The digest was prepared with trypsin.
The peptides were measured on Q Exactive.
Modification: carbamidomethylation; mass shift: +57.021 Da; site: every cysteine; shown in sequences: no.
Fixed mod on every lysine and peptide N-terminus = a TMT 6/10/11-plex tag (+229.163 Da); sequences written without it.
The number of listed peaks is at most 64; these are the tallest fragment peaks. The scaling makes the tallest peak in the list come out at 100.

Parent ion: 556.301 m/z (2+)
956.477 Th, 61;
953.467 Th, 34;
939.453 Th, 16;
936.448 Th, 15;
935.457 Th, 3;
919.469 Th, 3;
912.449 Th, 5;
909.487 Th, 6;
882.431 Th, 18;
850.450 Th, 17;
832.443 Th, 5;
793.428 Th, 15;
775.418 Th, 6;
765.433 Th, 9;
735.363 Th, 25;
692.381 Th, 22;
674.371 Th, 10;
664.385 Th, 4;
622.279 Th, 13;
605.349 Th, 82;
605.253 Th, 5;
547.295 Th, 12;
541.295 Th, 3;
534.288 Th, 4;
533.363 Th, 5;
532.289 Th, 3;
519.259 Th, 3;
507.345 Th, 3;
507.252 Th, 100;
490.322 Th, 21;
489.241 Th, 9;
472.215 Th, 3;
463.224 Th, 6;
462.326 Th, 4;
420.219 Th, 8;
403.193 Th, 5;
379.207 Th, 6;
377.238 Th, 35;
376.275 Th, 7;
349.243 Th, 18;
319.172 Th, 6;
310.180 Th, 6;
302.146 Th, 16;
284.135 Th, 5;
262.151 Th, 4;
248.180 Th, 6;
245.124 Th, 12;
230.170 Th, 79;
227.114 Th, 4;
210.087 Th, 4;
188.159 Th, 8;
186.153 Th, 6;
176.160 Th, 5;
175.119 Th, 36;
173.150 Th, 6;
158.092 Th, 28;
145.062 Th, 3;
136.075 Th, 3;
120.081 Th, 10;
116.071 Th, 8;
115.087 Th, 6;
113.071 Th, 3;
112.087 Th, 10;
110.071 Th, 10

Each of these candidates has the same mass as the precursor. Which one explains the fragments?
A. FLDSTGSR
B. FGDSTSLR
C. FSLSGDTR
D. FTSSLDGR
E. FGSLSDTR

A fits best. Matches among the b and y ions: 13 for A, 3 for B, 4 for C, 4 for D and 3 for E.

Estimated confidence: 0.99
Annotation: y5 at 507.252, b3 at 605.349, whole tag at 230.170, y1 at 175.119, b1 at 377.238, y1-17 at 158.092, y7 at 735.363, b4 at 692.381, b2 at 490.322, a1 at 349.243, b6 at 850.450, y3-17 at 302.146, b5 at 793.428, y6 at 622.279, y2-17 at 245.124, precursor-18^2 at 547.295, R-17 immonium at 112.087, b4-18 at 674.371, F immonium at 120.081, y5-18 at 489.241, a5 at 765.433, y4 at 420.219, y3 at 319.172, b5-18 at 775.418, b6-18 at 832.443, y4-17 at 403.193, y6-17 at 605.253, y2 at 262.151, a2 at 462.326, a4 at 664.385, int(GS) at 145.062, b7-18 at 919.469